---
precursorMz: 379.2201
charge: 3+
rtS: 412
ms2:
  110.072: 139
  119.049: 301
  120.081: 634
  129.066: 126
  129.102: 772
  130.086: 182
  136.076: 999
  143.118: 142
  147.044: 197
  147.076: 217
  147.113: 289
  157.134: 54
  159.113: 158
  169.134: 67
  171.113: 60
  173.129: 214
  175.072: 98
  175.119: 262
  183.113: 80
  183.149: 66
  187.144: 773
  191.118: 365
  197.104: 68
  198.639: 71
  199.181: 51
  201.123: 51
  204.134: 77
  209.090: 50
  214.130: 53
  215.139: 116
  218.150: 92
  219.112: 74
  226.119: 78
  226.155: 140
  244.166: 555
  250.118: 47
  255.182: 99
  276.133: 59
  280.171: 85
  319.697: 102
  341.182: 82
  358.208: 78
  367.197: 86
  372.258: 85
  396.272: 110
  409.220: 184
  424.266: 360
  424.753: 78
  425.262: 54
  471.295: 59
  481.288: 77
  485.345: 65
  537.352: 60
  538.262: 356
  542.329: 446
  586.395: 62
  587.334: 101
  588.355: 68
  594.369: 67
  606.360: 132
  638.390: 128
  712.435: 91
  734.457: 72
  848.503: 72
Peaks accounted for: 120.081 is immonium F; 129.102 is y1-H2O; 130.086 is y1-NH3; 147.076 is a2; 147.113 is y1; 175.072 is b2; 201.123 is y2-NH3; 218.150 is y2; 424.753 is y7²⁺; 606.360 is y5; 734.457 is y6; 848.503 is y7
Peptide: SSINKFQIAK
Certainty: 0.99
Next best: none
Molecular formula: C51H86N14O15 | Explained intensity: 24% | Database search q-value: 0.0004 | Protein's organism: Brachypodium distachyon | Stretches of unproven order: F6-I8

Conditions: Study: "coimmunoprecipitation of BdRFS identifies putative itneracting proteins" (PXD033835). Sample species: Brachypodium distachyon. The sample: material: leaf; health: healthy; extract: co-immunoprecipitation eluate, in-gel trypsin digest. Protease used: trypsin. The instrument was Q Exactive HF, and the fragmentation method was HCD.